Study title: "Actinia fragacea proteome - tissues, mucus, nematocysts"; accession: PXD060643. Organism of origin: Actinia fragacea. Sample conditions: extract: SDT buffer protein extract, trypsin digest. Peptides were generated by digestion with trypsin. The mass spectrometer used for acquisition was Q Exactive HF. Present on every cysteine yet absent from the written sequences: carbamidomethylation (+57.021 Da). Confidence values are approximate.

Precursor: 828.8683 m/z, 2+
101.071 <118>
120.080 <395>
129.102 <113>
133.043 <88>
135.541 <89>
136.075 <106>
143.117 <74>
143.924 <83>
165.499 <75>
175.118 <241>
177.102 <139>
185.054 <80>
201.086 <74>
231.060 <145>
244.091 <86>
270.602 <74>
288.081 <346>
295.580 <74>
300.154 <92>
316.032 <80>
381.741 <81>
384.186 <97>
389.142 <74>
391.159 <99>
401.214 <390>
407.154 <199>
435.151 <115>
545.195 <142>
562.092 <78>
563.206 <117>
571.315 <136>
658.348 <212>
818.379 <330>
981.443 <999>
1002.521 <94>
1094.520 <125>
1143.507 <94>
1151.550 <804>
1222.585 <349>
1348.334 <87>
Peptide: DDGFAGIYCSGLPER
Match probability: 99%
PTMs: only the fixed ones | Chemical formula: C71H105N19O25S | Monoisotopic mass: 1655.7250 Da | Bond coverage: 11 of 14 | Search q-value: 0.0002
Fragment annotation:
101.071 <118> <?>
120.080 <395> <imm. F>
129.102 <113> <?>
133.043 <88> <imm. C(cam)>
135.541 <89> <?>
136.075 <106> <imm. Y>
143.117 <74> <?>
143.924 <83> <?>
165.499 <75> <?>
175.118 <241> <y1>
177.102 <139> <?>
185.054 <80> <?>
201.086 <74> <?>
231.060 <145> <b2>
244.091 <86> <?>
270.602 <74> <?>
288.081 <346> <b3>
295.580 <74> <?>
300.154 <92> <?>
316.032 <80> <?>
381.741 <81> <?>
384.186 <97> <y3-NH3>
389.142 <74> <?>
391.159 <99> <internal DGFA>
401.214 <390> <y3>
407.154 <199> <a4>
435.151 <115> <b4>
545.195 <142> <b6-H2O>
562.092 <78> <?>
563.206 <117> <b6>
571.315 <136> <y5>
658.348 <212> <y6>
818.379 <330> <y7>
981.443 <999> <y8>
1002.521 <94> <?>
1094.520 <125> <y9>
1143.507 <94> <?>
1151.550 <804> <y10>
1222.585 <349> <y11>
1348.334 <87> <?>